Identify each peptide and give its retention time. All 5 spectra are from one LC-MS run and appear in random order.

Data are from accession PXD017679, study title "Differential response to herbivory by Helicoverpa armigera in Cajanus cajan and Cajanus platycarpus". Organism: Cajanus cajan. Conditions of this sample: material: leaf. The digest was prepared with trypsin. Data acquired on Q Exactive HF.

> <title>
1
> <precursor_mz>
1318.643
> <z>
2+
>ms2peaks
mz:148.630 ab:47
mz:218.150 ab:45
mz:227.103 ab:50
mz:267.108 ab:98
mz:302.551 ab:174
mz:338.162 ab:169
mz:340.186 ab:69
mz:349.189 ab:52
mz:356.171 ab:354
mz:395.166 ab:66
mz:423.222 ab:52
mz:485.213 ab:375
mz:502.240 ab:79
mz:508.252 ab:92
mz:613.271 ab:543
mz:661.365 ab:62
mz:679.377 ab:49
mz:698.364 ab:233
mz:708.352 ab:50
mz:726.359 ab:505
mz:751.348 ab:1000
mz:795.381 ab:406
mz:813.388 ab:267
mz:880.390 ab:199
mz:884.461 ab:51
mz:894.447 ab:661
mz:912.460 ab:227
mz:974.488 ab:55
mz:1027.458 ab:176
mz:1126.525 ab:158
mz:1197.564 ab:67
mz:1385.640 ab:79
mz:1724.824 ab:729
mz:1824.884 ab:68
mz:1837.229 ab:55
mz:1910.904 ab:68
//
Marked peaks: 218.15 y(2), 349.19 y(3), 751.35 y(7), 880.39 y(8), 1027.46 y(9), 1126.53 y(10), 1197.56 y(11), 1385.64 y(13), 1724.82 y(16), 356.17 b(3), 485.21 b(4), 613.27 b(5), 726.36 b(6), 813.39 b(7), 912.46 b(8), 338.16 b(3)-H2O, 708.35 b(6)-H2O, 795.38 b(7)-H2O, 894.45 b(8)-H2O, 698.36 a(6), 884.46 a(8), 227.10 PE internal, 267.11 HE internal, 340.19 PEI internal, 395.17 HEQ internal, 508.25 HEQL internal
Matches:
- AFHEQLSVPEITSAVFEPSSMMAK: confident
Elution time: 100.5 minutes

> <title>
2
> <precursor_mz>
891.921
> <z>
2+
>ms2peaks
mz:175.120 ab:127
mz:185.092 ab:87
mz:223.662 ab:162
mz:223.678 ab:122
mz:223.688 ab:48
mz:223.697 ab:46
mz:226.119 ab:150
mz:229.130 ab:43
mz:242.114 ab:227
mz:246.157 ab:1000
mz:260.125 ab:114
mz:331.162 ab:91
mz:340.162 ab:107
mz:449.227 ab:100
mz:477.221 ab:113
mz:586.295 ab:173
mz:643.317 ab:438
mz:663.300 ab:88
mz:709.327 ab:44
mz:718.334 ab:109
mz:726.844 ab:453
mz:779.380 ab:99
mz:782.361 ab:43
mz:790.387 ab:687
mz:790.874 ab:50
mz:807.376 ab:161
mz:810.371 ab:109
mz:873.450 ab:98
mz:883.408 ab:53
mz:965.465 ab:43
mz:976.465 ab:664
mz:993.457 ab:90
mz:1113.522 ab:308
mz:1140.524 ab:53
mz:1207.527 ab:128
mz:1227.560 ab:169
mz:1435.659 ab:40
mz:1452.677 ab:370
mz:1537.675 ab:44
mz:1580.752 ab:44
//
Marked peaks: 175.12 y(1), 246.16 y(2), 586.30 y(6), 643.32 y(7), 790.39 y(8), 976.47 y(9), 1113.52 y(10), 1227.56 y(11), 1452.68 y(13), 726.84 y(13)^2, 1580.75 y(15), 790.87 y(15)^2, 260.13 b(3), 331.16 b(4), 807.38 b(8), 993.46 b(9), 1140.52 b(10), 1537.68 b(15), 229.13 y(2)-NH3, 1435.66 y(13)-NH3, 718.33 y(13)-NH3^2, 782.36 y(15)-NH3^2, 185.09 b(2)-H2O, 242.11 b(3)-H2O, 779.38 a(8), 965.47 a(9), 883.41 precursor-NH3^2, 226.12 PQ internal, 340.16 PQN internal, 477.22 PQNH internal, 663.30 PQNHW internal, 810.37 PQNHWF internal
Matches:
- TTGAPQNHWFGPAGDAR: confident
Elution time: 52.1 minutes

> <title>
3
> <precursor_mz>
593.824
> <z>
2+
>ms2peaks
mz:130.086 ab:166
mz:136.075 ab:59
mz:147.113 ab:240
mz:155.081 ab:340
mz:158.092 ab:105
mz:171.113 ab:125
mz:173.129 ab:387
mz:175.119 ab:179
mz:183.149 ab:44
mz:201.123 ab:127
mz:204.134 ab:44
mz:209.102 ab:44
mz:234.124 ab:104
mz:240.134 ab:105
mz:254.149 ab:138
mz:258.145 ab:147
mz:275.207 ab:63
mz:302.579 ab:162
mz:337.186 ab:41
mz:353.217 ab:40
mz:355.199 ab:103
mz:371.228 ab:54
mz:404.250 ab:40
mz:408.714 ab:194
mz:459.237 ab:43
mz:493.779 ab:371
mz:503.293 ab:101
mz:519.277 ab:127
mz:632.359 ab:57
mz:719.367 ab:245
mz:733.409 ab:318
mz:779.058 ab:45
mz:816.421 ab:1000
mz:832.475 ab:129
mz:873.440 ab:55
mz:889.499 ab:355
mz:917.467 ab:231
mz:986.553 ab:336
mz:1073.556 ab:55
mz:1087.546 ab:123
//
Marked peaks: 175.12 y(1), 503.29 y(4), 719.37 y(6), 816.42 y(7), 408.71 y(7)^2, 917.47 y(8), 459.24 y(8)^2, 1073.56 y(10), 171.11 b(2), 371.23 b(4), 158.09 y(1)-NH3, 353.22 b(4)-H2O, 240.13 GVT-H2O internal, 258.15 GVT internal, 355.20 GVTP internal
Matches:
- LGVTPSESQIR: confident
Elution time: 45.6 minutes

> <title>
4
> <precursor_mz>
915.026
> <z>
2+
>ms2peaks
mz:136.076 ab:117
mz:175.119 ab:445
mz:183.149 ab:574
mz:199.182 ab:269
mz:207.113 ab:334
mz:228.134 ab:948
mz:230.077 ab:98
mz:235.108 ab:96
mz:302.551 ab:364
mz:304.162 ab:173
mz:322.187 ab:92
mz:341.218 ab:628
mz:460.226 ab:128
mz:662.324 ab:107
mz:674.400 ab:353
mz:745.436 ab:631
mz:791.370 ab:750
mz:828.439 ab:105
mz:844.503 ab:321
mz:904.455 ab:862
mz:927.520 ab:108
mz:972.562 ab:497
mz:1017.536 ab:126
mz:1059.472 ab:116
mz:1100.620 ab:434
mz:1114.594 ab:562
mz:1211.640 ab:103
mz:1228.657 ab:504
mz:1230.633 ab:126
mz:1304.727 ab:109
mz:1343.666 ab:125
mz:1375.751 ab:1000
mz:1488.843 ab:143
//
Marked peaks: 175.12 y(1), 322.19 y(2), 674.40 y(6), 745.44 y(7), 844.50 y(8), 972.56 y(9), 1100.62 y(10), 1375.75 y(12), 1488.84 y(13), 228.13 b(2), 341.22 b(3)
Matches:
- LNLIFQQQVAGPVVFR: confident
Elution time: 100.5 minutes

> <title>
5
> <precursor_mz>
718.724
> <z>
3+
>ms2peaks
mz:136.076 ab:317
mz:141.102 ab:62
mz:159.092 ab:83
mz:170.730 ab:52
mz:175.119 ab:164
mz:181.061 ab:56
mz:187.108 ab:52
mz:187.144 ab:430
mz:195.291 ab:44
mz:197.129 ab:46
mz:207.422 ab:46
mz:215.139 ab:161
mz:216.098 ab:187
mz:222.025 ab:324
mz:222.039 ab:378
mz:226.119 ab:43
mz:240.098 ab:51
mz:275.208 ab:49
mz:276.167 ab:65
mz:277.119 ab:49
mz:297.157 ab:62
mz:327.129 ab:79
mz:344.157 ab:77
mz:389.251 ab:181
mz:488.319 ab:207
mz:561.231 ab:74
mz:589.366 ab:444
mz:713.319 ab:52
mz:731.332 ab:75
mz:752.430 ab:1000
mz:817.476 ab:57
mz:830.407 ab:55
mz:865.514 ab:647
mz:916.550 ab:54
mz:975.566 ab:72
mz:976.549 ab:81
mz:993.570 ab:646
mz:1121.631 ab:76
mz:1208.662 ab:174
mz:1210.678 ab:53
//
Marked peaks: 175.12 y(1), 276.17 y(2), 389.25 y(3), 488.32 y(4), 589.37 y(5), 752.43 y(6), 865.51 y(7), 993.57 y(8), 1121.63 y(9), 1208.66 y(10), 187.11 b(2), 975.57 y(8)-H2O, 976.55 y(8)-NH3, 561.23 b(6)-NH3, 731.33 b(8)-NH3, 830.41 b(9)-NH3, 187.14 LT-CO internal, 197.13 LT-H2O internal, 215.14 LT internal, 216.10 SQ internal, 344.16 SQQ internal, 136.08 Y immonium
Matches:
- VSYGNGIGVVSQQLYTVLTR: confident
Elution time: 109.5 minutes